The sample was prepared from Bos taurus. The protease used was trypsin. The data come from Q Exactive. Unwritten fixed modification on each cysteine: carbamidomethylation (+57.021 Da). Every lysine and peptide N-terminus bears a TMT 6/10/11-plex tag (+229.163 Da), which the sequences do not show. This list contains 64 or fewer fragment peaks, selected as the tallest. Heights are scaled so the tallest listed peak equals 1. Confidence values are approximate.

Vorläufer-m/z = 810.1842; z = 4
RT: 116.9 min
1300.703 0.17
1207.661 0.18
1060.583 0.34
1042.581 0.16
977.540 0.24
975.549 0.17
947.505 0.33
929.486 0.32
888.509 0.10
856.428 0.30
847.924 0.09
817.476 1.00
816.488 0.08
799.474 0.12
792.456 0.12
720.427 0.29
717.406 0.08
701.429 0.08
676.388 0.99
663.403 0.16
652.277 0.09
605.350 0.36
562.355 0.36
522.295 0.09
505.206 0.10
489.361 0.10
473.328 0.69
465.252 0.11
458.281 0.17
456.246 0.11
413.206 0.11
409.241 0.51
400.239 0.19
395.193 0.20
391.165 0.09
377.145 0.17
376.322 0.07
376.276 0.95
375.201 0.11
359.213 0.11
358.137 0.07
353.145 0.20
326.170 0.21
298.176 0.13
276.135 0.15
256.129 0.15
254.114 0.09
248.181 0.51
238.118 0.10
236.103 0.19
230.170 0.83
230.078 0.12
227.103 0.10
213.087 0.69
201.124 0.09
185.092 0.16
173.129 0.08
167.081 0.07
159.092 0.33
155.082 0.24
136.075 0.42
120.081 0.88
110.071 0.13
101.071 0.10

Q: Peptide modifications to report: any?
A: None.

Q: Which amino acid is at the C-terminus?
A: The residue is lysine (K).

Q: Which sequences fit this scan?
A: {"EVFAPSSIFQDNFLIPDISAPGTWK": "99%"}

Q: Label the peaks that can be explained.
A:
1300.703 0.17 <y10>
1207.661 0.18 <b9>
1060.583 0.34 <b8>
1042.581 0.16 <b8-18>
977.540 0.24 <unknown>
975.549 0.17 <y7>
947.505 0.33 <b7>
929.486 0.32 <b7-18>
888.509 0.10 <y6>
856.428 0.30 <unknown>
847.924 0.09 <unknown>
817.476 1.00 <y5>
816.488 0.08 <unknown>
799.474 0.12 <y5-18>
792.456 0.12 <unknown>
720.427 0.29 <y4>
717.406 0.08 <unknown>
701.429 0.08 <unknown>
676.388 0.99 <b4>
663.403 0.16 <y3>
652.277 0.09 <unknown>
605.350 0.36 <b3>
562.355 0.36 <y2>
522.295 0.09 <unknown>
505.206 0.10 <int FQDN>
489.361 0.10 <unknown>
473.328 0.69 <unknown>
465.252 0.11 <unknown>
458.281 0.17 <b2>
456.246 0.11 <unknown>
413.206 0.11 <int PDIS>
409.241 0.51 <y5^2+>
400.239 0.19 <y5-18^2+>
395.193 0.20 <unknown>
391.165 0.09 <unknown>
377.145 0.17 <int DNF>
376.322 0.07 <unknown>
376.276 0.95 <y1>
375.201 0.11 <int NFL>
359.213 0.11 <b1>
358.137 0.07 <int QDN>
353.145 0.20 <unknown>
326.170 0.21 <int IPD>
298.176 0.13 <unknown>
276.135 0.15 <int FQ>
256.129 0.15 <int APS>
254.114 0.09 <unknown>
248.181 0.51 <unknown>
238.118 0.10 <int APS-18>
236.103 0.19 <unknown>
230.170 0.83 <tag ion>
230.078 0.12 <int DN>
227.103 0.10 <unknown>
213.087 0.69 <int PD>
201.124 0.09 <int SI>
185.092 0.16 <int PS>
173.129 0.08 <int SI-28>
167.081 0.07 <int PS-18>
159.092 0.33 <W immonium>
155.082 0.24 <int PG>
136.075 0.42 <unknown>
120.081 0.88 <F immonium>
110.071 0.13 <unknown>
101.071 0.10 <Q immonium>

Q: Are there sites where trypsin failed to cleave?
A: Missed cleavages: none.